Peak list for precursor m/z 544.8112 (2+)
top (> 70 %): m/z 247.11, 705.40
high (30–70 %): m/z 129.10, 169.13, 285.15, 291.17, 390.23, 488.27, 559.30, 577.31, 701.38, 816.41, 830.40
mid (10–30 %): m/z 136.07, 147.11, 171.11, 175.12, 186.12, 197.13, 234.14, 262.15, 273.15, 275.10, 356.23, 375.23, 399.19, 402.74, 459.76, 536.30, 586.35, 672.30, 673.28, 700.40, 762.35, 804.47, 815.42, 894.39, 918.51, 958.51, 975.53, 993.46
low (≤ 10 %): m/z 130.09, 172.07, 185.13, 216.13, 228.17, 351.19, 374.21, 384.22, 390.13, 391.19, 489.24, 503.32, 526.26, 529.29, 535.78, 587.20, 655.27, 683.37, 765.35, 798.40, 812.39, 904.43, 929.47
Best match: IGNVKW[Oxidation]LSR
Conf.: 90%
Calculated mass: 1087.6138 Da; Share of listed intensity explained: 36%; Cleavages seen: 8 of 8; Order not fixed by the main ion series: none
Peak identities: y5 705.40 | y8^2 488.27 | y4 577.31 | b3 285.15 | y4-H2O 559.30 | y6 804.47 | y8 975.53 | a4 356.23 | y1 175.12 | y3 375.23 | b2 171.11 | y6^2 402.74 | y8-NH3 958.51 | y2 262.15 | y7^2 459.76 | y7 918.51 | b4 384.22

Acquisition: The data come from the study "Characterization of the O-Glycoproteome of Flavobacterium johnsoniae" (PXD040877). The sample under study is from Flavobacterium johnsoniae UW101. Conditions of this sample: strain: UW101; material: soluble fraction; extract: SDS-PAGE gel bands, trypsin digest. Cleavage enzyme: trypsin. Instrument | Orbitrap Fusion Lumos.